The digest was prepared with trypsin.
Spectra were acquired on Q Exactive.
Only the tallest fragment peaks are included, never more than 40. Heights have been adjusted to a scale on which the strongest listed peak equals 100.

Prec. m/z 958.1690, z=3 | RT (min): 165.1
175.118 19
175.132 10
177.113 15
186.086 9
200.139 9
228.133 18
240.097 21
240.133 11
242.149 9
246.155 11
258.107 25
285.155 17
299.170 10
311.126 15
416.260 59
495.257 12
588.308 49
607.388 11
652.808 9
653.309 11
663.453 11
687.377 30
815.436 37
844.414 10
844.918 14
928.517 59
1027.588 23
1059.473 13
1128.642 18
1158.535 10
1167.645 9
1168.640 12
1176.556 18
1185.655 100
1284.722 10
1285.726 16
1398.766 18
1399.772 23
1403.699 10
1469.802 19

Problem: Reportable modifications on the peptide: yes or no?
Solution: Modifications to report: none.

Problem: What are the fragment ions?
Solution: 175.118 is y1 +R, 246.155 is y2 +A, 416.260 is y4 +GI, 588.308 is y6 +GD, 687.377 is y7 +V, 815.436 is y8 +Q, 928.517 is y9 +L, 1027.588 is y10 +V, 1128.642 is y11 +T, 1185.655 is y12 +G, 1284.722 is y13 +V, 1398.766 is y14 +N, 1469.802 is y15 +A, 258.107 is b2 +EQ, 1176.556 is b10, 652.808 is b11++ +Q, 844.414 is b15++, 1167.645 is y12-H2O, 1168.640 is y12-NH3, 240.097 is b2-H2O, 1059.473 is b9-H2O, 1158.535 is b10-H2O, 186.086 is int. QG, 200.139 is int. VQ-CO, 228.133 is int. VQ, 242.149 is int. QI, 285.155 is int. QGV, 299.170 is int. QVA, 653.309 is b11++ 13C, 844.918 is b15++ 13C, 1399.772 is y14 13C

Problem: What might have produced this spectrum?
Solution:
1. EQIDKYDQGVQVANVGTVLQVGDGIAR, secure